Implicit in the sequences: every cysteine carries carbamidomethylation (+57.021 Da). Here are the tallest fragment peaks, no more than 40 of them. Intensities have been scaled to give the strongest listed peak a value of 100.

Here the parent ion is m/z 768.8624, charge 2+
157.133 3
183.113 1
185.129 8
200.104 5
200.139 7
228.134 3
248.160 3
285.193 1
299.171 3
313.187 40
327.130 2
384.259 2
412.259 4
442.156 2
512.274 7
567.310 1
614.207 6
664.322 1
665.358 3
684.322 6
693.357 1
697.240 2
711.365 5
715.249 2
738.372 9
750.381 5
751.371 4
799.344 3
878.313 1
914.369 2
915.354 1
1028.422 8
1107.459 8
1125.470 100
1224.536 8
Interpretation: IAQVPNDDGDTYTK (99%)
Modified residues: none | Calculated mass: 1535.7104 Da | Precursor error: -0.1 ppm | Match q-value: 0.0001 | Protein match: DNA polymerase alpha subunit B (LOC113498921, A0A7E5W2Z9) | Observed mass: 1535.710 Da
Assigned peaks: 157.133 a2 | 185.129 b2 | 200.104 internal AQ | 200.139 internal QV-CO | 228.134 internal QV | 248.160 y2 | 285.193 a3 | 299.171 internal AQV | 313.187 b3 | 327.130 internal PND | 384.259 a4 | 412.259 b4 | 442.156 internal PNDD | 512.274 y4 | 614.207 internal PNDDGD | 684.322 y6 | 738.372 b7 | 799.344 y7 | 914.369 y8 | 1028.422 y9 | 1107.459 y10-H2O | 1125.470 y10 | 1224.536 y11

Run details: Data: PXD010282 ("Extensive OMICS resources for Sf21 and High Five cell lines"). Species listed for the study: Spodoptera frugiperda and Trichoplusia ni. The sample: strain: High Five; material: cells; extract: tryptic peptides, high pH reversed-phase prefractionated; method: MaxQuant Andromeda peak list, HCD FTMS. Digestion enzyme: trypsin. The software merged each recognised isotope cluster into one peak at charge 1.